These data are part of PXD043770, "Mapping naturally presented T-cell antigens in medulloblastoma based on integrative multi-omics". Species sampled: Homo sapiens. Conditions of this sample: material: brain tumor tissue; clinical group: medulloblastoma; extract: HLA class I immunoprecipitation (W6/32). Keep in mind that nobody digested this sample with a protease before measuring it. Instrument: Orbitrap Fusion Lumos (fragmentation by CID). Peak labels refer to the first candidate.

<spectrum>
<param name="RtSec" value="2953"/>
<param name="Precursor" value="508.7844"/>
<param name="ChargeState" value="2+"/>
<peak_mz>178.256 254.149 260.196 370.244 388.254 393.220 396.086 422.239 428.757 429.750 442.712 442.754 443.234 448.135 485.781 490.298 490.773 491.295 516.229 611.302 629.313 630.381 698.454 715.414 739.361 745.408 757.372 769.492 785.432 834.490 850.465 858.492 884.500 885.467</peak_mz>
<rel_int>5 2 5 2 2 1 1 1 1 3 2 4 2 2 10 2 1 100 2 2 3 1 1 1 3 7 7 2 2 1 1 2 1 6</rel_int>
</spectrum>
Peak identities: {"260.20": "y2", "388.25": "y3", "630.38": "y5", "745.41": "y6", "858.49": "y7", "429.75": "y7++", "516.23": "b5", "629.31": "b6", "757.37": "b7", "885.47": "b8", "443.23": "b8++", "370.24": "y3-H2O", "254.15": "b3-H2O", "611.30": "b6-H2O", "739.36": "b7-H2O"}
Sequence: GTIDEIQKL - 99%
Calculated mass: 1015.5550 Da; Explained intensity: 26%; Backbone bonds with an ion: 7 of 8; Protein match: DNA damage-binding protein 1 (DDB1, Q16531); Location: 702-710; Taxon: Homo sapiens; Neutral mass: 1015.554 Da; Residues whose order the peaks leave open: G1-T2